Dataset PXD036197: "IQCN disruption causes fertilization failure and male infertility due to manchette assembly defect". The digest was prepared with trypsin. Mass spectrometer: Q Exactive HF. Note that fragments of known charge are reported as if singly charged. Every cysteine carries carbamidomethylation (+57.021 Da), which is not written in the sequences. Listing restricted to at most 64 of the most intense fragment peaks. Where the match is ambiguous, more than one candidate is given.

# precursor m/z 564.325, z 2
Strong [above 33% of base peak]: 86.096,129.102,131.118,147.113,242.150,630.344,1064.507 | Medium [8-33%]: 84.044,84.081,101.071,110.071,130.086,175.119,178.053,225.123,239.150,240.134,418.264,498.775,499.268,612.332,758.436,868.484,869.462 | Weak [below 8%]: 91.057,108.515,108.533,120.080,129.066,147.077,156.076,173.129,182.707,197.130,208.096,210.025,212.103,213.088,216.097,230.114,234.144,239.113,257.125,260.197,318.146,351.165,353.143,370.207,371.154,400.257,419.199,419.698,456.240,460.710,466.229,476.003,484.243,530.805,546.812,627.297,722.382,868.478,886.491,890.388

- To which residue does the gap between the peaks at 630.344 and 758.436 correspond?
  The spacing comes out at 128.092. That corresponds to lysine (K), residue mass 128.095.

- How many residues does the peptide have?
  10 residues long.

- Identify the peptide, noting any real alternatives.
  LQQKPDGTIK
Conf.: 0.99

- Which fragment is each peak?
  L/I immonium: 86.096
y6: 630.344
y1-H2O: 129.102
y1: 147.113
b2: 242.150
Q immonium: 101.071
K-NH3 immonium: 84.081
y1-NH3: 130.086
b2-NH3: 225.123
y4: 418.264
y9-NH3++: 499.268
y7: 758.436
Q-NH3 immonium: 84.044
y9-H2O++: 498.775
y8-NH3: 869.462
y8-H2O: 868.484
y6-H2O: 612.332
y2: 260.197
b3: 370.207
y4-H2O: 400.257
internal-PDGT: 371.154
internal-QQ: 257.125
y8: 886.491
internal-PD: 213.088